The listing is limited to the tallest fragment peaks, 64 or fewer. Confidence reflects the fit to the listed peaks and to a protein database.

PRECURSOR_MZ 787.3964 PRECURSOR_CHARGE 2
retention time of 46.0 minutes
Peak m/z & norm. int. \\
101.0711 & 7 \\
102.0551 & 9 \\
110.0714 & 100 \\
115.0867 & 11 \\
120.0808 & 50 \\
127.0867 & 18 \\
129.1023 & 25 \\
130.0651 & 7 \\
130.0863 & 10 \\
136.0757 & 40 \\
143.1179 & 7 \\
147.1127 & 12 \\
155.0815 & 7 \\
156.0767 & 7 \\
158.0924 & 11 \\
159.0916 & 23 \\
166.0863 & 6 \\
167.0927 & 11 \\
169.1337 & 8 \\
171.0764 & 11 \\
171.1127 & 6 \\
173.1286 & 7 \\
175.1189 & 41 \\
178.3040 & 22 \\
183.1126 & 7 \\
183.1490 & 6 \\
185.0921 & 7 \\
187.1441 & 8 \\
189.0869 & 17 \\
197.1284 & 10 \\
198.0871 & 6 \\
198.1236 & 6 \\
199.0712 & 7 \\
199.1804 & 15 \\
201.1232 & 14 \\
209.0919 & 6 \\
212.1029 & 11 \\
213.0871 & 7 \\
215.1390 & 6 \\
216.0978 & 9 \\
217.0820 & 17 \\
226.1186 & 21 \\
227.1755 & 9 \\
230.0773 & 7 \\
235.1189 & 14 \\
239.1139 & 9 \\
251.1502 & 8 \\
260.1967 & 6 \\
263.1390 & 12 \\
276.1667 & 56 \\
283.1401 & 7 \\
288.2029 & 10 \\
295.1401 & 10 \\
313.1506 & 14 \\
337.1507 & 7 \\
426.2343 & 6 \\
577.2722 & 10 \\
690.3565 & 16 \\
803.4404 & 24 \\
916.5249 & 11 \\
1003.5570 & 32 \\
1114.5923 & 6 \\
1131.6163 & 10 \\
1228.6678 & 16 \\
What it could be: {"SEEPQSIIIWDTR": 0.99}
PTMs: none; Theoretical neutral mass: 1572.7784 Da; Backbone bonds with an ion: 10 of 12; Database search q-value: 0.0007; Organism: Scylla paramamosain; Order taken from the database: S1-E2, W10-D11
Peaks accounted for: {"y2": 276.1667, "y1": 175.1189, "y8": 1003.5570, "y6": 803.4404, "Imm-W": 159.0916, "a2": 189.0869, "b2": 217.0820, "y10": 1228.6678, "y5": 690.3565, "int. PQS": 313.1506, "y7": 916.5249, "y1-NH3": 158.0924, "int. PQS-H2O": 295.1401, "y4": 577.2722, "y9": 1131.6163, "Imm-E": 102.0551, "Imm-Q": 101.0711, "b2-H2O": 199.0712, "y9-NH3": 1114.5923, "int. PQSI": 426.2343}

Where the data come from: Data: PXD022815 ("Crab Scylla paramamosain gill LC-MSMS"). The sample analysed here came from Scylla paramamosain. The protein sample was treated with trypsin for digestion. Instrument = Orbitrap Fusion Lumos; fragmentation = HCD.